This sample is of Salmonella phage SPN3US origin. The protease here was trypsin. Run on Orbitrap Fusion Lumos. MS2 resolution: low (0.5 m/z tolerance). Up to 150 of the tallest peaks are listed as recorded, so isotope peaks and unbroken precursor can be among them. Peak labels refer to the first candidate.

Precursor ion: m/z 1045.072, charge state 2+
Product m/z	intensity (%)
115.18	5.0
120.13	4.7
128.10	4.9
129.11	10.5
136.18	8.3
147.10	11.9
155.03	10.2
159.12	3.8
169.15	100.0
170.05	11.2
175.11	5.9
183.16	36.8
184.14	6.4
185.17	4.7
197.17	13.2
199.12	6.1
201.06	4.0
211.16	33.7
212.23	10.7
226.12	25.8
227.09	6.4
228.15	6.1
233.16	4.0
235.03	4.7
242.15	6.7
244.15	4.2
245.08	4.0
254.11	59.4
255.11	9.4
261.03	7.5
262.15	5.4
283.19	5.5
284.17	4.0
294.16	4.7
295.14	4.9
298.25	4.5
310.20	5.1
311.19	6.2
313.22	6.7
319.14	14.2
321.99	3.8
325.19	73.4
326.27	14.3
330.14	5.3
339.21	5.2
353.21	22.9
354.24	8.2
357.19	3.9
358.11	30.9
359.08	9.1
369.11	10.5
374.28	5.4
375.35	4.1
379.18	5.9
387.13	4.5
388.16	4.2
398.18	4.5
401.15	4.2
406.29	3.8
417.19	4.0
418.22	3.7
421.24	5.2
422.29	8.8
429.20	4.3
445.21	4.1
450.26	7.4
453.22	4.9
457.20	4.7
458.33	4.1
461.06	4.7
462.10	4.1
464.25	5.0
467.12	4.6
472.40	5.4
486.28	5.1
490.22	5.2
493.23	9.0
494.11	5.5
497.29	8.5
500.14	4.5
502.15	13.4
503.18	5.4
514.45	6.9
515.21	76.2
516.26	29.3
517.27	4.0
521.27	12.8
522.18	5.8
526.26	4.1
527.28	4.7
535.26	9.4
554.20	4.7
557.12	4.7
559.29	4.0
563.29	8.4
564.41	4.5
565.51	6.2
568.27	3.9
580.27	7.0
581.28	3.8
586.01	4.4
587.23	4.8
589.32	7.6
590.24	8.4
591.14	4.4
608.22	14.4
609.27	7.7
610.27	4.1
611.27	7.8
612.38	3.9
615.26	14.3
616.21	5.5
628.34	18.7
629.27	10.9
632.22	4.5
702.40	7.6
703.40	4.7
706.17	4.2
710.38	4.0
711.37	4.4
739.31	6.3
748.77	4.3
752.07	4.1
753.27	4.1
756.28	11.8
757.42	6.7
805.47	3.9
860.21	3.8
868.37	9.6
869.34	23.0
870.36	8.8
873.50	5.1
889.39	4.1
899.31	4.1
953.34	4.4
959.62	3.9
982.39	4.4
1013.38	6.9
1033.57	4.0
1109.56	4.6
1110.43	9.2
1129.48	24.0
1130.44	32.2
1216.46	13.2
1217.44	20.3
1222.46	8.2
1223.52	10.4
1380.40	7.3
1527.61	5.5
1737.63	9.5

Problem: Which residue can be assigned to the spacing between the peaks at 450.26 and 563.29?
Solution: With a residue mass of 113.08, leucine or isoleucine (L/I) matches the gap of 113.03.

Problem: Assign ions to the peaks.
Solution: 147.10: y1 +K | 319.14: y3 +GD | 418.22: y4 +V | 515.21: y5 +P | 628.34: y6 +L | 756.28: y7 +Q | 1129.48: y10 +PYL | 1216.46: y11 +S | 254.11: b3 +VGP | 353.21: b4 +V | 450.26: b5 +P | 563.29: b6 +I | 710.38: b7 +F | 873.50: b8 +Y | 244.15: y2-18 | 401.15: y4-17 | 497.29: y5-18 | 611.27: y6-17 | 739.31: y7-17 | 226.12: a3 | 325.19: a4 | 422.29: a5 | 535.26: a6 | 129.11: a2 or y1-18 | 869.34: y8 or y15^2 | 120.13: immonium F | 136.18: immonium Y | 516.26: y5 isotope | 612.38: y6-17 isotope | 757.42: y7 isotope

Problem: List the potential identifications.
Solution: VGPVPIFYSPYLQLPVGDK, confident